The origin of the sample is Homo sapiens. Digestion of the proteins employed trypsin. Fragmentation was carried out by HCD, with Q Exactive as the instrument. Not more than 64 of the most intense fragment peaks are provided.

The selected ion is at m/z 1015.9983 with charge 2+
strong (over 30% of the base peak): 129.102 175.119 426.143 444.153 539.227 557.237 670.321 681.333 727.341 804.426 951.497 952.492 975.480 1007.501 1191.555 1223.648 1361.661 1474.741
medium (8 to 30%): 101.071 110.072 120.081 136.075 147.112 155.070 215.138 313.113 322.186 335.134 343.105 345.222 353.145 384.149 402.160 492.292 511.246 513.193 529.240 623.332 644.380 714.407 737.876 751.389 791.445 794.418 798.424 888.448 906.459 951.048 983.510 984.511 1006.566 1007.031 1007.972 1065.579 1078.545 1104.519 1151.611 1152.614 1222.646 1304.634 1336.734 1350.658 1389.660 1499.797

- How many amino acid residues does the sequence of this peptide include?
  Residue count: 18.

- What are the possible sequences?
  [-17.0265]-QAC[+57.0215]TLLGISESHQMGIFR
Probability: 99%
Next best: -

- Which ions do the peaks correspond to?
  175.119 (y1), 322.186 (y2), 492.292 (y4), 623.332 (y5), 751.389 (y6), 888.448 (y7), 975.480 (y8), 1104.519 (y9), 1191.555 (y10), 1304.634 (y11), 1361.661 (y12), 681.333 (y12(2+)), 1474.741 (y13), 737.876 (y13(2+)), 794.418 (y14(2+)), 343.105 (b3), 444.153 (b4), 557.237 (b5), 670.321 (b6), 727.341 (b7), 426.143 (b4-H2O), 539.227 (b5-H2O), 529.240 (a5), 215.138 (int. TL), 101.071 (Imm-Q), 110.072 (Imm-H), 120.081 (Imm-F)

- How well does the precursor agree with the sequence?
  Error +5.3 ppm vs. calculated m/z 1015.9930.

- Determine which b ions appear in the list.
  b3, b4, b5, b6 and b7.